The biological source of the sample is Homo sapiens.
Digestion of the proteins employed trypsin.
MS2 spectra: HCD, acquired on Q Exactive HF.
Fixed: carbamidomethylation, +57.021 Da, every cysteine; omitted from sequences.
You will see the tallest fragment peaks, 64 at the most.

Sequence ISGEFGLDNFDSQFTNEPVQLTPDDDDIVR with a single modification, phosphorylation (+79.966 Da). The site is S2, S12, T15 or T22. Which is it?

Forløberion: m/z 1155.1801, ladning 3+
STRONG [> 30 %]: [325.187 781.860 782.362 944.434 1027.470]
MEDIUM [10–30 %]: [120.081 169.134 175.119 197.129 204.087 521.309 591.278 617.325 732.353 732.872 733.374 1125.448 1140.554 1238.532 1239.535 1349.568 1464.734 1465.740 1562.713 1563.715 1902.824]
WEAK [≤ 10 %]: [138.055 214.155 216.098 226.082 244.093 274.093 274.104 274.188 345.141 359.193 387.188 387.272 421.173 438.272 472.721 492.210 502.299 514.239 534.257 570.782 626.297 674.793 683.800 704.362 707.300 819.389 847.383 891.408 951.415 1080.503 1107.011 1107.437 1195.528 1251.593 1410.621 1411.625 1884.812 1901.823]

Localized to T22: ISGEFGLDNFDSQFTNEPVQLT[Phospho]PDDDDIVR. Looking at y13 2+ at 781.860, y9 at 1125.448 and y13 at 1562.713, the match is with T22, not with T15. Modification at T22 explains y13 2+ at 781.860, y9 at 1125.448 and y13 at 1562.713; modification at S12 does not. y13 2+ at 781.860, y9 at 1125.448 and y13 at 1562.713 will fit T22 but will not fit S2.

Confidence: 99%
Ion assignments: {"Imm-F": 120.081, "int PV-CO": 169.134, "y1": 175.119, "int PV": 197.129, "int SQ": 216.098, "int NE-H2O": 226.082, "int NE": 244.093, "int SGE": 274.104, "y2": 274.188, "int PVQ": 325.187, "int TNE": 345.141, "a4": 359.193, "b4": 387.188, "y3": 387.272, "int SGEF": 421.173, "int PVQL": 438.272, "y8 2+": 472.721, "int FTNE": 492.210, "y4": 502.299, "y9-H3PO4 2+": 514.239, "b5": 534.257, "y10-H3PO4 2+": 570.782, "b6": 591.278, "y5": 617.325, "y11-H2O 2+": 674.793, "y11 2+": 683.800, "b7": 704.362, "y6": 732.353, "y13-H3PO4 2+": 732.872, "y13-H3PO4 2+ M+1": 733.374, "y13 2+": 781.860, "y13 2+ M+1": 782.362, "b8": 819.389, "y7": 847.383, "y8": 944.434, "y17 2+": 1027.470, "b10": 1080.503, "y9-H2O": 1107.437, "y9": 1125.448, "y10-H3PO4": 1140.554, "b11": 1195.528, "y10": 1238.532, "y10 M+1": 1239.535, "y11-NH3": 1349.568, "b13": 1410.621, "b13 M+1": 1411.625, "y13-H3PO4": 1464.734, "y13-H3PO4 M+1": 1465.740, "y13": 1562.713, "y13 M+1": 1563.715, "b17-NH3": 1884.812, "b17": 1901.823, "b17 M+1": 1902.824}